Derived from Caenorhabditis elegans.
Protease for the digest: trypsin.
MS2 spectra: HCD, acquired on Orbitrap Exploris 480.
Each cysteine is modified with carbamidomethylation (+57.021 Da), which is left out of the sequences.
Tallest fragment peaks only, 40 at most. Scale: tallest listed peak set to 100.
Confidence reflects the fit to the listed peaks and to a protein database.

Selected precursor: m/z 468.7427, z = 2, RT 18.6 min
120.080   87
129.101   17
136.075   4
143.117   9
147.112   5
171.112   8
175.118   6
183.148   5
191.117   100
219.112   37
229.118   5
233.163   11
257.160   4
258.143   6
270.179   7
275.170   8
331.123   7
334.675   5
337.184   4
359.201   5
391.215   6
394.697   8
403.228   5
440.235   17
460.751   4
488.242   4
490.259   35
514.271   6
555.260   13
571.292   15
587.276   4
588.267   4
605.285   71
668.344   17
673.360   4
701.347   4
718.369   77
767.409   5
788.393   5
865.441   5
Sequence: AFIDSGAQK
Match probability: 0.99
Mods: none
Formula: C41H65N11O14
Theoretical neutral mass: 935.4712 Da
Cleavages seen: 7 of 8
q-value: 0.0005
Source protein: Protein DDI1 homolog 1 (ddi-1, Q17569)
Position in protein: 258-266
Observed mass: 935.471 Da
Marked peaks: {"a2": 191.12, "immonium F": 120.08, "y7": 718.37, "y6": 605.29, "b2": 219.11, "y5": 490.26, "y1-H2O": 129.10, "y2": 275.17, "internal-DSGA": 331.12, "y2-NH3": 258.14, "internal-ID": 229.12, "y1": 147.11, "y4": 403.23, "y8": 865.44, "y6-H2O": 587.28, "y2-H2O": 257.16, "y7-NH3": 701.35}